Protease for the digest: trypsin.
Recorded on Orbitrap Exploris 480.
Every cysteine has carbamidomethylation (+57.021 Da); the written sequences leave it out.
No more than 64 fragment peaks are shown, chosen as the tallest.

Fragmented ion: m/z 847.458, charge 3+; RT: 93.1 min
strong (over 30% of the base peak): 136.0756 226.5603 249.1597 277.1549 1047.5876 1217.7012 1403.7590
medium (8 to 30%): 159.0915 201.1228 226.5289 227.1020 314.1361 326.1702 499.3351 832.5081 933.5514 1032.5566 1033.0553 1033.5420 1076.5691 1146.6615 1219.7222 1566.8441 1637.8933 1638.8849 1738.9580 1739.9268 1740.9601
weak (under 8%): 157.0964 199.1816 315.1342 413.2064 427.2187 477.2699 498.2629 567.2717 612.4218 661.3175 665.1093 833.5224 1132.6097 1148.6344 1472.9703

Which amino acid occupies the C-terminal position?
Lysine, symbol K.

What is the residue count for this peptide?
22 amino acid residues.

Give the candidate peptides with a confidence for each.
YLISPEVTAYWAVNTGYLPVRK [0.99]

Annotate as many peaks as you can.
249.16	a2
136.08	imm Y
277.15	b2
1047.59	y9
1217.70	y11
1403.76	y12
499.34	y4
227.10	int. PE
1566.84	y13
326.17	int. PEV
1033.06	y18++ isotope
832.51	y7
1146.66	y10
314.14	int. SPE
1032.56	y18++
1638.88	y14 isotope
1738.96	y15
201.12	int. IS
1637.89	y14
933.55	y8
159.09	imm W
612.42	y5
661.32	int. PEVTAY
427.22	int. ISPE
1132.61	y20++
477.27	b4
413.21	int. SPEV

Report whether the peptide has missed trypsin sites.
Yes; the enzyme missed 1, after R21.

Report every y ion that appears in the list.
y4, y5, y7, y8, y9, y10, y11, y12, y13, y14, y15, y18 and y20.

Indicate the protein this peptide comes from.
ABC transporter substrate-binding protein (ENT78_02255, A0A7V4KBX5, Fervidobacterium pennivorans), residues 320 to 341.

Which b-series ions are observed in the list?
b2 and b4.